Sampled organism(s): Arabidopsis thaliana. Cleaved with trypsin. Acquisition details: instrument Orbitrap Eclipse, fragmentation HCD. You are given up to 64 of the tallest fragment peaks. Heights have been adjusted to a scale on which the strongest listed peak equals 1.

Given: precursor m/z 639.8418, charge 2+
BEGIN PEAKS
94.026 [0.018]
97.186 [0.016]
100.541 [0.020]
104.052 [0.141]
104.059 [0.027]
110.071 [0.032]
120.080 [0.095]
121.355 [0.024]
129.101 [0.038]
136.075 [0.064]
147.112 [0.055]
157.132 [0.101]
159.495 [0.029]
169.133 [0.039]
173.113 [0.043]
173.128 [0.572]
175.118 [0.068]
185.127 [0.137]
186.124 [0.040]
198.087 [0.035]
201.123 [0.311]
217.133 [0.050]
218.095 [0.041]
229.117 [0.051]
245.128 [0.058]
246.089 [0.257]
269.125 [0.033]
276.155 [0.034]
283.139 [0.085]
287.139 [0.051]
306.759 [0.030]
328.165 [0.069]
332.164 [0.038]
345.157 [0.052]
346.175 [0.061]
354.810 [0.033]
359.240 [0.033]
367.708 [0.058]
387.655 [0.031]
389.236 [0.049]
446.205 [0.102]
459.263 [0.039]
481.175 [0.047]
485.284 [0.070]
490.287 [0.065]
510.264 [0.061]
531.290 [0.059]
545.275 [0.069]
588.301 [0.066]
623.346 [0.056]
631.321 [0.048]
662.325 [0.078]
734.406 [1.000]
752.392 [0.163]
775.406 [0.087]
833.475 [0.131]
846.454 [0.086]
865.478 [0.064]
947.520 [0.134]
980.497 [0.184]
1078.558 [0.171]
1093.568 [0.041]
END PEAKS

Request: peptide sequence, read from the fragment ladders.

Precursor m/z 639.8418 at 2+ works out to 1277.669 Da neutral mass.

y ladder, starting at 19.018 for water plus a proton, read from the C-terminus:
y1 147.112: +128.094 = K
y2 276.155: +129.043 = E
y3 389.236: +113.081 = L/I
y4 490.287: +101.051 = T
y6 734.406: +244.119 = a gap consistent with F + P, or L/I + M
y7 833.475: +99.069 = V
y8 947.520: +114.045 = N
y9 1078.558: +131.038 = M
MH+ minus the last y ion: 200.12 = a gap consistent with L/I + S, or T + V

Start at 1.007 (a proton) and follow the b series from the N-terminus:
b2 201.123: +200.116 = a gap consistent with L/I + S, or T + V
b3 332.164: +131.041 = M
b4 446.205: +114.041 = N
b5 545.275: +99.070 = V

These singly charged ions give only part of the sequence: <gap 200.116>MNV<gap 244.119>TLEK. L is written for L/I.

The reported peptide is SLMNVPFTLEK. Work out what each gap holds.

200.116 = SL (calculated 200.116)
244.119 = PF (calculated 244.121)
The whole peptide comes to 1277.669 Da, against 1277.669 measured.

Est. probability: 99%
Fragment matches:
y6: 734.406
a2: 173.128
b2: 201.123
int. MN: 246.089
y9: 1078.558
immonium M: 104.052
y8: 947.520
y7: 833.475
b4: 446.205
immonium F: 120.080
b5: 545.275
int. PFT-18: 328.165
int. PFTLE: 588.301
y4: 490.287
int. PFT: 346.175
y6(2+): 367.708
int. PF: 245.128
y1: 147.112
int. MNV: 345.157
int. PF-28: 217.133
y3: 389.236
precursor-17(2+): 631.321
int. MN-28: 218.095
y1-18: 129.101
b3: 332.164
y2: 276.155
Looks chimeric with: LALDLEIATYR/2 at m/z 639.36, with y1 175.118, b2 185.127, y4 510.264, y5 623.346, y6 752.392, y7 865.478, y8 980.497